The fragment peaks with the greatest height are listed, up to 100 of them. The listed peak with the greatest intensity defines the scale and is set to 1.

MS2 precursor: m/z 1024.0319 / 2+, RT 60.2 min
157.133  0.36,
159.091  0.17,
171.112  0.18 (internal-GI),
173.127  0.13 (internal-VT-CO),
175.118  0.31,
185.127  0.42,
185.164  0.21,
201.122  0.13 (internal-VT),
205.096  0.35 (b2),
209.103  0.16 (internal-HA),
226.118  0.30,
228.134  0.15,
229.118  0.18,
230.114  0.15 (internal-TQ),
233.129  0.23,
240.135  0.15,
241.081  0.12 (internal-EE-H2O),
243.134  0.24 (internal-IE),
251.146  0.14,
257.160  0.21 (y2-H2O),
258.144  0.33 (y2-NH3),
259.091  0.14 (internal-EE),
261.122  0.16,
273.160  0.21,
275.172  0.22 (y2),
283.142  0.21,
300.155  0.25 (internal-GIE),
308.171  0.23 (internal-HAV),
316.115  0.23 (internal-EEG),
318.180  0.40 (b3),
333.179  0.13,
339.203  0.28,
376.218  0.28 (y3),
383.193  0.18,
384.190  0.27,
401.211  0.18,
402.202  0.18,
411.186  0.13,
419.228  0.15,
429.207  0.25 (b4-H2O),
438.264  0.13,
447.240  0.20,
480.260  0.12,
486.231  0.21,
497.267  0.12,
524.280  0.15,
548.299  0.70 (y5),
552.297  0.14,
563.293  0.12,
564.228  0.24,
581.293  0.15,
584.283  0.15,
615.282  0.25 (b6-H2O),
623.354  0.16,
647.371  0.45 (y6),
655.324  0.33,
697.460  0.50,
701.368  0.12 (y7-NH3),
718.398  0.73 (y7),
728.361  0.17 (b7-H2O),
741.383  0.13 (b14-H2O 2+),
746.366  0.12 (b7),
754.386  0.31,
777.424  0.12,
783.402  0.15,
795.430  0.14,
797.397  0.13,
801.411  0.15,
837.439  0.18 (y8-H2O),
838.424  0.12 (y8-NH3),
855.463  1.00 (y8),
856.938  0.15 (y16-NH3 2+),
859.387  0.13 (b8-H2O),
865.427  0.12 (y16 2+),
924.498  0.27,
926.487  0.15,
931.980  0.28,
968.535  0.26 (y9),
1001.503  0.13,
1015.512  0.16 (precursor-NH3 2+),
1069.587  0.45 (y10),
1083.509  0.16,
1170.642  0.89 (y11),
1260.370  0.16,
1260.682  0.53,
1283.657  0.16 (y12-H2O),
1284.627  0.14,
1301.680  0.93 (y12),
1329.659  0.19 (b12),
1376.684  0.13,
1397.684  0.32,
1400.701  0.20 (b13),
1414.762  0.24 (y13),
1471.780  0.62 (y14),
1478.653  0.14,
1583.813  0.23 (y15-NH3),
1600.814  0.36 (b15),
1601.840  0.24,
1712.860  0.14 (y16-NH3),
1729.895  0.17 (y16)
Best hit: FGIEEGLMTTIHAVTATQK (0.99)
Molecular formula: C90H147N23O29S
Explained intensity: 55%
Cleavages seen: 15 of 18

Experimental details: Protease: trypsin. Mass spectrometer: Orbitrap Fusion Lumos.